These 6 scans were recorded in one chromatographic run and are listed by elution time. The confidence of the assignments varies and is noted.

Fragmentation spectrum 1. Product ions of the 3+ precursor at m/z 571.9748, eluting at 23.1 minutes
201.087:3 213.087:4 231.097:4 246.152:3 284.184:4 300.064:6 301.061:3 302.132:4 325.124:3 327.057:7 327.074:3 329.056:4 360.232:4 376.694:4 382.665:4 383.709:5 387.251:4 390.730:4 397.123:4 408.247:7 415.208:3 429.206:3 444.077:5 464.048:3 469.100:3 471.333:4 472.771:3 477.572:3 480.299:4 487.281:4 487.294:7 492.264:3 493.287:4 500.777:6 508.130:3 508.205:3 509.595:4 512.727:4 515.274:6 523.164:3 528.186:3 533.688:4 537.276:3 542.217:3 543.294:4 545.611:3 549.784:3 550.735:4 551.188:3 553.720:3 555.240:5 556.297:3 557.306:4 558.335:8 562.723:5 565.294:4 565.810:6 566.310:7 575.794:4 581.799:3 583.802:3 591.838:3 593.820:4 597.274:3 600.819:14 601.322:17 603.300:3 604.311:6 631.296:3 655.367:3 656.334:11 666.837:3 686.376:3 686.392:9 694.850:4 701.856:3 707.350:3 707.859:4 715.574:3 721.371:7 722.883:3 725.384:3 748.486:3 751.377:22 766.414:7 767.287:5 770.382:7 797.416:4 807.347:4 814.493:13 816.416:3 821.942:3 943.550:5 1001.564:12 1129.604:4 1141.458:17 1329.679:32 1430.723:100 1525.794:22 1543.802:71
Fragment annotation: 246.152 y2+ | 487.294 y4+ | 558.335 y5+ | 686.392 y6+ | 814.493 y7+ | 943.550 y8+ | 500.777 y9++ | 1129.604 y10+ | 565.294 y10++ | 600.819 y11++ | 1329.679 y12+ | 1430.723 y13+ | 1543.802 y14+ | 515.274 y14+++ | 821.942 y15++ | 492.264 y9-NH3++ | 556.297 y10-H2O++ | 656.334 y12-H2O++ | 707.350 y13-NH3++ | 1525.794 y14-H2O+ | 566.310 p-NH3+++ | 201.087 int EA | 213.087 int TE-H2O | 231.097 int TE | 302.132 int TEA | 601.322 y11++ isotope
Proposed peptides:
- AVITEAEGEKQAQIAR, 0.99
Modified residues: none; Calculated monoisotopic mass: 1712.9057 Da; Mass error: -1.8 ppm; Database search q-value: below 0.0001; Stretches of unproven order: Q13-I14, A15-R16

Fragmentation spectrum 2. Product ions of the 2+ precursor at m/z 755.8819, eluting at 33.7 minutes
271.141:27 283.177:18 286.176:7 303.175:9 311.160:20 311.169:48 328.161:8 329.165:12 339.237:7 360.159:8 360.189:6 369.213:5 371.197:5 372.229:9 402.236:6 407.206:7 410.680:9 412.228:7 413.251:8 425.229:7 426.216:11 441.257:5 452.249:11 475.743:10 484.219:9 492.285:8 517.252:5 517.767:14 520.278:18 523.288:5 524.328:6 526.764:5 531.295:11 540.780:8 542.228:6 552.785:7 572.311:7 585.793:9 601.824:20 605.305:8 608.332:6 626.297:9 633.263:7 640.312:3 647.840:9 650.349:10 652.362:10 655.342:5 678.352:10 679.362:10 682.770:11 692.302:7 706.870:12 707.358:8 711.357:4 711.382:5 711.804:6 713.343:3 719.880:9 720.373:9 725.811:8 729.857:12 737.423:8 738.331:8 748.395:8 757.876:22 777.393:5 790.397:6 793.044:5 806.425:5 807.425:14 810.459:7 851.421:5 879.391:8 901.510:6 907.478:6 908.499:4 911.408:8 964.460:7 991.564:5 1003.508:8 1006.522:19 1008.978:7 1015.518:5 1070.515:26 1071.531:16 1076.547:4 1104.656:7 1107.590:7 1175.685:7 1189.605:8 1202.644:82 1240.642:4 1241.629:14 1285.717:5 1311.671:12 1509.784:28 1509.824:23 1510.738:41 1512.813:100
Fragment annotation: 303.175 y2+ | 531.295 y4+ | 678.352 y5+ | 806.425 y6+ | 907.478 y7+ | 1070.515 y8+ | 1240.642 y10+ | 1311.671 y11+ | 720.373 y12++ | 271.141 b3+ | 328.161 b4+ | 526.764 y8-H2O++ | 711.357 y12-H2O++
Proposed peptides:
- AQAGIYTQFEVQR, 0.45
- AQAGLYTQFEVQR, 0.45
The sequence fits with Ile and with Leu.

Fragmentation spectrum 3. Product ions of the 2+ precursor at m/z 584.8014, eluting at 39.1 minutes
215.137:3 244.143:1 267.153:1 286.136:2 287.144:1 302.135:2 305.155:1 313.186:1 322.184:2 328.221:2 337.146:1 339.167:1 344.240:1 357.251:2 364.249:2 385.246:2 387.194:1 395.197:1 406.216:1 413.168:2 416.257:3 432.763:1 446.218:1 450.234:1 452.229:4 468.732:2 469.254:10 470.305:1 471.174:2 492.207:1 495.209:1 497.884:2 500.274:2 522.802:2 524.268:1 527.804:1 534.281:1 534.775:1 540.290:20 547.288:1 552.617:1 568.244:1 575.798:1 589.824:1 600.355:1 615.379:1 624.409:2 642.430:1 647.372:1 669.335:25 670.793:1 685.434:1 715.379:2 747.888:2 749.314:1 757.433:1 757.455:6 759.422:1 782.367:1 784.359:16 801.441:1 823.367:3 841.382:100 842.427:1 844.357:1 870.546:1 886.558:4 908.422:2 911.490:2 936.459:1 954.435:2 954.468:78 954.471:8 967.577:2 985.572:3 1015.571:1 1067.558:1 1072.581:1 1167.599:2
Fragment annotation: 322.184 y2+ | 469.254 y3+ | 540.290 y4+ | 669.335 y5+ | 784.359 y6+ | 841.382 y7+ | 954.468 y8+ | 1067.558 y9+ | 534.281 y9++ | 215.137 b2+ | 328.221 b3+ | 385.246 b4+ | 500.274 b5+ | 305.155 y2-NH3+ | 452.229 y3-NH3+ | 823.367 y7-H2O+ | 936.459 y8-H2O+ | 468.732 y8-H2O++ | 357.251 a4+ | 575.798 p-H2O++
Proposed peptides:
- TLIGDEAFFR, 0.99
Modified residues: none; Calculated monoisotopic mass: 1167.5924 Da; Mass error: -3.6 ppm; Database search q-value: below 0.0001; Stretches of unproven order: F9-R10

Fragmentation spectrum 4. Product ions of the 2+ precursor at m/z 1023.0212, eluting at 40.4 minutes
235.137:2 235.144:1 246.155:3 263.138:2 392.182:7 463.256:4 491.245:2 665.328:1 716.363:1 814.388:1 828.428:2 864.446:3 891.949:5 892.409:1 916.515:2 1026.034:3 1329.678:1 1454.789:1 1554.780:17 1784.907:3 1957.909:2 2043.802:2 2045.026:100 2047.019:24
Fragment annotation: 246.155 y2+ | 916.515 y8+ | 1329.678 y11+ | 1554.780 y14+ | 891.949 y16++ | 263.138 b2+ | 392.182 b3+ | 491.245 b4+ | 716.363 b7+ | 1454.789 b13+ | 235.144 a2+ | 463.256 a4+ | 2045.026 p+
Proposed peptides:
- YVEVPGAFHEILVETDAR, 0.90
Modified residues: none; Calculated monoisotopic mass: 2044.0266 Da; Mass error: +0.6 ppm; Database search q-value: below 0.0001; Stretches of unproven order: Y1-V2, P5-A7, F8-E10, I11-V13, E14-D16, A17-R18

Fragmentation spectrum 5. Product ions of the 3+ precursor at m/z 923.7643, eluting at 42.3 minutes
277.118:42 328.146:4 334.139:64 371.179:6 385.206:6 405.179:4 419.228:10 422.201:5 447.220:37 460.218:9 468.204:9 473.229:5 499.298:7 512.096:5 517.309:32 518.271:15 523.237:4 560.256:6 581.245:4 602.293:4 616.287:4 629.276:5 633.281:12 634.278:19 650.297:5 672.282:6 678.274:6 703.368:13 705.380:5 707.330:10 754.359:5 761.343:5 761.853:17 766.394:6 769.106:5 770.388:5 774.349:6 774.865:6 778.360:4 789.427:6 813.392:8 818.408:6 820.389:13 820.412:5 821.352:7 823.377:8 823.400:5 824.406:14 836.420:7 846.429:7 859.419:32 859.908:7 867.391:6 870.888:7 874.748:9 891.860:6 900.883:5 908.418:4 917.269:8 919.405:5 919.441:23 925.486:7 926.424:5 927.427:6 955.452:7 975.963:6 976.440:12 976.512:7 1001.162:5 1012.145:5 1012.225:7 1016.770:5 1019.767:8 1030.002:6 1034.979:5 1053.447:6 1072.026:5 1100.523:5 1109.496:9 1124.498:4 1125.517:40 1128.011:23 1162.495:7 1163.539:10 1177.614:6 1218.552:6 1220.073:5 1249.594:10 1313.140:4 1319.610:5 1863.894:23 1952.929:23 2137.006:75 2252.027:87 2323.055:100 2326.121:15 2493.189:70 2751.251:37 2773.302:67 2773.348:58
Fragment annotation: 517.309 y5+ | 703.368 y7+ | 818.408 y8+ | 919.441 y9+ | 774.865 y14++ | 823.400 y15++ | 1863.894 y17+ | 975.963 y18++ | 2137.006 y19+ | 2252.027 y20+ | 2323.055 y21+ | 2493.189 y23+ | 277.118 b2+ | 334.139 b3+ | 447.220 b4+ | 518.271 b5+ | 633.281 b6+ | 1053.447 b9+ | 1124.498 b10+ | 761.343 b13++ | 976.440 b17++ | 499.298 y5-H2O+ | 616.287 y12-NH3++ | 867.391 b15-H2O++ | 419.228 a4+
Proposed peptides:
- FEGLADWSFAPHYTEVTDADGTALR, 0.99
Modified residues: none; Calculated monoisotopic mass: 2768.2718 Da; Mass error: -0.3 ppm; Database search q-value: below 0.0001; Stretches of unproven order: F1-E2, H12-Y13, T14-V16, A19-D20, G21-R25

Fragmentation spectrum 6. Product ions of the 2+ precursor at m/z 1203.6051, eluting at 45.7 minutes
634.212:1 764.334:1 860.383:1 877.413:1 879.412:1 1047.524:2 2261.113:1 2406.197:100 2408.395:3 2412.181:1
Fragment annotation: 764.334 b6+ | 877.413 b7+ | 1047.524 b9+ | 860.383 b7-NH3+ | 2406.197 p+
Proposed peptides:
- LFEMENIGLTFTEDALHQVAK, 0.60

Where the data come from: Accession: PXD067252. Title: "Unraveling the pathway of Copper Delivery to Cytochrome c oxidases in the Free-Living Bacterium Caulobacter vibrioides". Sample from Caulobacter vibrioides NA1000. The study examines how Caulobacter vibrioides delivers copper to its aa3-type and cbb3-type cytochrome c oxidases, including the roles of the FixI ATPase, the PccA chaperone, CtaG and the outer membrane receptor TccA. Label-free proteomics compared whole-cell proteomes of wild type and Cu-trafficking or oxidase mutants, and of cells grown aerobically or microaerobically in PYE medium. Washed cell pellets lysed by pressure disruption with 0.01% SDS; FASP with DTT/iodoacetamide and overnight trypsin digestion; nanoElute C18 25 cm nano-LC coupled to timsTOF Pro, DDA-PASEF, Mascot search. Proteins were subjected to digestion with trypsin. Data were collected on timsTOF Pro.